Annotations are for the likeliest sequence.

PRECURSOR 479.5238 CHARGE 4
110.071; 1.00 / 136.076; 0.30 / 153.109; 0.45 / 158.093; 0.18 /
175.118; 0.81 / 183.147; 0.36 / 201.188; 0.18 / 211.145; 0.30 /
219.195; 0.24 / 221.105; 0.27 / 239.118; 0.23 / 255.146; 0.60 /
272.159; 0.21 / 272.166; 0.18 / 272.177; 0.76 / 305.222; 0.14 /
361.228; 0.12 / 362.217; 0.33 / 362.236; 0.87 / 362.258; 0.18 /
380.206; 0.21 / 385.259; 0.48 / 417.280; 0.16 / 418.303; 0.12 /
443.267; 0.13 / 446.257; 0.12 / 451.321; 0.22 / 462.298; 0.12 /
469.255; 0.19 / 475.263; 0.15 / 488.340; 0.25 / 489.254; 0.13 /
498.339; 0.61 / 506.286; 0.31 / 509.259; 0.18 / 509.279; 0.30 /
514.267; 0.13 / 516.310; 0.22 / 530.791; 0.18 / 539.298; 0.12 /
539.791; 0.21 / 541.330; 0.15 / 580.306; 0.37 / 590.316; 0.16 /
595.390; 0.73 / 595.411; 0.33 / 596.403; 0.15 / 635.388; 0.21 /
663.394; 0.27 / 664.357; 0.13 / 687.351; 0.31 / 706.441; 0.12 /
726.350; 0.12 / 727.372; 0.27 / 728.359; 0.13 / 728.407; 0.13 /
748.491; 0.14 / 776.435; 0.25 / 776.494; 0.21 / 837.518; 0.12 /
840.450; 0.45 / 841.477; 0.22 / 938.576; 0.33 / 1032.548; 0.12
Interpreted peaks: 175.118 [y1], 385.259 [y3], 498.339 [y4], 595.390 [y5], 837.518 [y7], 938.576 [y8], 362.236 [b1], 509.279 [b2], 580.306 [b3], 727.372 [b4], 840.450 [b5], 489.254 [b6^2], 539.791 [b7^2], 158.093 [y1-NH3], 255.146 [y2-NH3], 516.310 [b3-CH4SO], 530.791 [b7-H2O^2], 475.263 [precursor-NH3^4], 183.147 [int(PL-CO)], 211.145 [int(PL)], 469.255 [int(AFLH)], 110.071 [imm. H]
Suggested sequence: [iTRAQ8plex]-GM[Oxidation]AFLHTLEPLIPR
Match probability: 99%
PTMs: an iTRAQ 8-plex tag on the N-terminus and oxidation on M2
Chemical formula: C81[13C]7H143N22[15N]O22S
Theoretical neutral mass: 1914.0704 Da
Mass error: -2.2 ppm
Intensity explained: 50%
Bond coverage: 11 of 13

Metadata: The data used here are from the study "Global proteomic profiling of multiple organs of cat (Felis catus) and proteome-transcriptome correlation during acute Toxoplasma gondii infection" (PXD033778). Sample from Felis catus. Conditions of this sample: time: 7 days post-infection. Proteolysis was carried out with trypsin. MS used: TripleTOF 5600.